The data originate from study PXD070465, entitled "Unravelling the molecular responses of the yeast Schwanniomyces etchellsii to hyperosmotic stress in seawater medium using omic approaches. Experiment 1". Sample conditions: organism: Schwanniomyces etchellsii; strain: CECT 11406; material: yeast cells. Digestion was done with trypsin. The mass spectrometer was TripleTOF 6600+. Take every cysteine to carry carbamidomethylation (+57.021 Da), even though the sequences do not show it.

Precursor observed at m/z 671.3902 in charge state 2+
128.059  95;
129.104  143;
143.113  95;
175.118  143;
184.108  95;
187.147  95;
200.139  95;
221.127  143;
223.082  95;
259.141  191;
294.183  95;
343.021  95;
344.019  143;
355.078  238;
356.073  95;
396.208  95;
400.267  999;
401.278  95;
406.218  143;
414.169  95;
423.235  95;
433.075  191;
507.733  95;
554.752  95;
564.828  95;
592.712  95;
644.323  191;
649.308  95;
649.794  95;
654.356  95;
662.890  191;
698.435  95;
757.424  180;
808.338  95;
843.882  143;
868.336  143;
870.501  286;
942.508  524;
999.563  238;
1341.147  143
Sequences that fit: {"TIKELIEDPRK": 0.99}
Chemical formula: C59H104N16O19; Theoretical neutral mass: 1340.7664 Da; Error: -0.4 ppm; Cleavages seen: 5 of 10; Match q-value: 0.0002; Neutral mass: 1340.766 Da; Residues whose order the peaks leave open: T1-K3, E7-D8, P9-K11
Annotated peaks: 187.147: a2, 400.267: y3, 644.323: y5, 662.890: precursor-NH3(2+), 698.435: b6, 757.424: y6, 870.501: y7, 942.508: b8, 999.563: y8